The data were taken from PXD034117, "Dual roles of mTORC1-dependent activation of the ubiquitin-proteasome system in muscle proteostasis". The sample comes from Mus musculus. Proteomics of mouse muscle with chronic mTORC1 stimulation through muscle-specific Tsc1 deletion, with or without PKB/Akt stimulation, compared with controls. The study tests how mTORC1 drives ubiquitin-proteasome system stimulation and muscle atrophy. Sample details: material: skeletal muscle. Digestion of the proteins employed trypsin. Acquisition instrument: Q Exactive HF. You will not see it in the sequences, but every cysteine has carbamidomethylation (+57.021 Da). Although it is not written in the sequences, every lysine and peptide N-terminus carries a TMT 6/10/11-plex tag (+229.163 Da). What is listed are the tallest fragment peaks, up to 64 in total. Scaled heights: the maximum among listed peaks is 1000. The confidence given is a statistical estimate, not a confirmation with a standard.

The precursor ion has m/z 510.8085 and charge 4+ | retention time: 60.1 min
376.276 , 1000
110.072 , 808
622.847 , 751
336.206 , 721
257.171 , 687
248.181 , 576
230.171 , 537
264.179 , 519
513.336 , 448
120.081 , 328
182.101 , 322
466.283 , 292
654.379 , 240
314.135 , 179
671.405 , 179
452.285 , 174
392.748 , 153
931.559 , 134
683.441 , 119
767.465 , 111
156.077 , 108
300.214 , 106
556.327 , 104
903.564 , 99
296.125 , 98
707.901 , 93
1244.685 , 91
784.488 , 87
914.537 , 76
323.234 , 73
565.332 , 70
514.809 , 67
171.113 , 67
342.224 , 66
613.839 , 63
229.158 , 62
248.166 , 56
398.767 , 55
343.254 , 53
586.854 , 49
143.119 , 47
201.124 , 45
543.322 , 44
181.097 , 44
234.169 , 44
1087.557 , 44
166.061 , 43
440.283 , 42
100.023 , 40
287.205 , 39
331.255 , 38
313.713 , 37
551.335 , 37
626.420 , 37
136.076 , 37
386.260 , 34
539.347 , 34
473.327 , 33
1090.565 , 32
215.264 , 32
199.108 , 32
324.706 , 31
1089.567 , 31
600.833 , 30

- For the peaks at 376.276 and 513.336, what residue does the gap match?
  A difference of 137.060 is observed; it matches histidine (H), residue mass 137.059.

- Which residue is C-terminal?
  Lysine [K].

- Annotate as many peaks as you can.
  {"y1": 376.276, "y2": 513.336, "y2(2+)": 257.171, "y3": 626.420, "y3(2+)": 313.713, "y4": 683.441, "y4(2+)": 342.224, "y5(2+)": 398.767, "b2(2+)": 229.158, "b4": 671.405, "b4(2+)": 336.206, "b5": 784.488, "b5(2+)": 392.748, "b6": 931.559, "b6(2+)": 466.283, "b7(2+)": 514.809, "b8(2+)": 565.332, "b9": 1244.685, "b9(2+)": 622.847, "b11(2+)": 707.901, "b2-17": 440.283, "b3-17": 539.347, "b4-17": 654.379, "b5-17": 767.465, "b6-17": 914.537, "b8-18(2+)": 556.327, "b9-18(2+)": 613.839, "a6": 903.564, "IG-28 internal": 143.119, "IG internal": 171.113, "PT-18 internal": 181.097, "PT internal": 199.108, "PTD-18 internal": 296.125, "PTD internal": 314.135, "immonium H": 110.072, "immonium F": 120.081, "intact tag": 230.171}

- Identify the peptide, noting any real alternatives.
  ARVDLFPTDIGLHK [confident]

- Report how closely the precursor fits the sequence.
  The theoretical value, m/z 510.8056, yields a relative error of +5.7 ppm.

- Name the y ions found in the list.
  y1, y2, y3, y4 and y5.

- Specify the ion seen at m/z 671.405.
  The signal at m/z 671.405 corresponds to b4, namely the first 4 residues (ARVD), charge 1+.